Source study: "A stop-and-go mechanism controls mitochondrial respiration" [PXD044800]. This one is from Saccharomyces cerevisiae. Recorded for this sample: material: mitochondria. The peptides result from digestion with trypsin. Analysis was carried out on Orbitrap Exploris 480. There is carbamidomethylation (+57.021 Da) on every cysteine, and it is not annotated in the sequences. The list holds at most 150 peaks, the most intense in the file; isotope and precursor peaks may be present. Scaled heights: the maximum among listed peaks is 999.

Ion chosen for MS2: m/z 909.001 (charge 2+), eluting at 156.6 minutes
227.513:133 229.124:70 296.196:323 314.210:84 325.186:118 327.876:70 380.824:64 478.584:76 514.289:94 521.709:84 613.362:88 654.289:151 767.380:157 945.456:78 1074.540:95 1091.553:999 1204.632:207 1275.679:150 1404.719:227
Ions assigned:
- b3-H2O, 296.196
- b3, 314.210
- int(LPN), 325.186
- b6, 613.362
- y5, 654.289
- y6, 767.380
- y9-NH3, 1074.540
- y9, 1091.553
- y10, 1204.632
- y11, 1275.679
- y12, 1404.719
Call: VTLVEALPNILNMFDK [90%]
Share of listed intensity explained: 80%; Bonds covered: 7 of 15; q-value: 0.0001; From protein: External NADH-ubiquinone oxidoreductase 1, mitochondrial (NDE1, P40215); Residues: 314-329; Organism: Saccharomyces cerevisiae; Precursor neutral mass: 1815.987 Da